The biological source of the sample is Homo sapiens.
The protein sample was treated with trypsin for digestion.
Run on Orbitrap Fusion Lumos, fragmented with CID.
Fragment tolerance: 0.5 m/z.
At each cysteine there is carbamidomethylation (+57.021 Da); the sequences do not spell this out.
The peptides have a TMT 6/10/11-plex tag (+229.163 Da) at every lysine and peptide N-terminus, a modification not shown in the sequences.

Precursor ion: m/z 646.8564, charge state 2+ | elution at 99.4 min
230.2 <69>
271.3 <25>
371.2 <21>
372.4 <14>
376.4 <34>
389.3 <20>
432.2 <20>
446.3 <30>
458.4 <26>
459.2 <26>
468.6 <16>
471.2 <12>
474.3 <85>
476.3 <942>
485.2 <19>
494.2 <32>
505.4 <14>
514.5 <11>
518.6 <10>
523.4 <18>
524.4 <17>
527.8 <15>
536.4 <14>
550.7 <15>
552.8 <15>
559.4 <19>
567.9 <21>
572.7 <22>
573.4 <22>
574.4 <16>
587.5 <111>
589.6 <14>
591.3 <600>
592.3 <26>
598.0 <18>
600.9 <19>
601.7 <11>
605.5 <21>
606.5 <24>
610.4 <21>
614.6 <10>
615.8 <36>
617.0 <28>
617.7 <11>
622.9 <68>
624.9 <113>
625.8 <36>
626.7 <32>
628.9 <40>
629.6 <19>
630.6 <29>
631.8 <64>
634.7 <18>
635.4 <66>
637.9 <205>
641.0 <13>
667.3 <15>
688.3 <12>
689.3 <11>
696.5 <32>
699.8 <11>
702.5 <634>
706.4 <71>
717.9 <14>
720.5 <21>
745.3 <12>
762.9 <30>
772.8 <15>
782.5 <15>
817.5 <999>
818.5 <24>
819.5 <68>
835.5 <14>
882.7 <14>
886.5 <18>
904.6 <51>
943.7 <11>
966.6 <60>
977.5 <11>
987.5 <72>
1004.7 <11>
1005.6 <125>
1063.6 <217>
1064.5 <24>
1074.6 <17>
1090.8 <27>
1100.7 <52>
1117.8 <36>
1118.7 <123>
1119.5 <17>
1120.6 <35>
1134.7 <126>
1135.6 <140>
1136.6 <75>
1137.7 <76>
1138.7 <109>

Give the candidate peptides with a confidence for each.
PFLDDSTLR (confidence 0.99)

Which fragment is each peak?
* 389.3 = y_3
* 476.3 = y_4
* 591.3 = y_5
* 706.4 = y_6
* 819.5 = y_7
* 966.6 = y_8
* 474.3 = b_2
* 587.5 = b_3
* 702.5 = b_4
* 817.5 = b_5
* 904.6 = b_6
* 1005.6 = b_7
* 1118.7 = b_8
* 271.3 = y_2-17
* 371.2 = y_3-18
* 458.4 = y_4-18
* 459.2 = y_4-17
* 573.4 = y_5-18
* 987.5 = b_7-18
* 1100.7 = b_8-18
* 446.3 = a_2
* 637.9 = precursor-18^2
* 592.3 = y_5+i
* 818.5 = b_5+i
* 1119.5 = b_8+i

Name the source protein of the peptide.
U4/U6 small nuclear ribonucleoprotein Prp3 (PRPF3, O43395), residues 53 to 61.

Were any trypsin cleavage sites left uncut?
No, none.

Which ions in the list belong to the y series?
y3, y4, y5, y6, y7 and y8.

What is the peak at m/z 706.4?
m/z 706.4 is labelled y_6, which refers to the last 6 residues (DDSTLR), charge 1+.